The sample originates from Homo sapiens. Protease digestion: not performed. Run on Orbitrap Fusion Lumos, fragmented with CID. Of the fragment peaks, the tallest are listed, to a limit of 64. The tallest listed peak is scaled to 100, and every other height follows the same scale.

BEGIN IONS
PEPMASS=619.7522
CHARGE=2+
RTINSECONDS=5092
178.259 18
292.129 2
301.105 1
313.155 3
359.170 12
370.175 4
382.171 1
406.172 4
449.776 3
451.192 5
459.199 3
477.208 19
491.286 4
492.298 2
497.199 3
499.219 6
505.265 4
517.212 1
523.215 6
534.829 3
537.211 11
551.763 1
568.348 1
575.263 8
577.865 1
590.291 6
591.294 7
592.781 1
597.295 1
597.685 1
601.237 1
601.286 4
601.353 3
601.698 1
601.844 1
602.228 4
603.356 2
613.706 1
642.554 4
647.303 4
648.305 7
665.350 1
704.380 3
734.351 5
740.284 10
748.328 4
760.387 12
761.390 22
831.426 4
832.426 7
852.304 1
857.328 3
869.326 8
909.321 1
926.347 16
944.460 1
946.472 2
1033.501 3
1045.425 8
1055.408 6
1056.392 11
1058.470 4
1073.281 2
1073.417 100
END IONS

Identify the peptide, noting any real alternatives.
(-17.03)-QGVNDNEEGFF, near certain, 99%

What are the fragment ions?
y2: 313.16
y3: 370.18
y4: 499.22
y7: 857.33
b4: 382.17
b5: 497.20
b7: 740.28
b8: 869.33
b9: 926.35
b10: 1073.42
b8-NH3: 852.30
b9-NH3: 909.32
b10-H2O: 1055.41
b10-NH3: 1056.39
a10: 1045.43
Further peaks fit a co-eluting peptide: EEFQILANSW, charge 2, m/z 618.80; its peaks: y2 292.13, y3 406.17, y4 477.21, y5 590.29, b5 647.30, b6 760.39, b7 831.43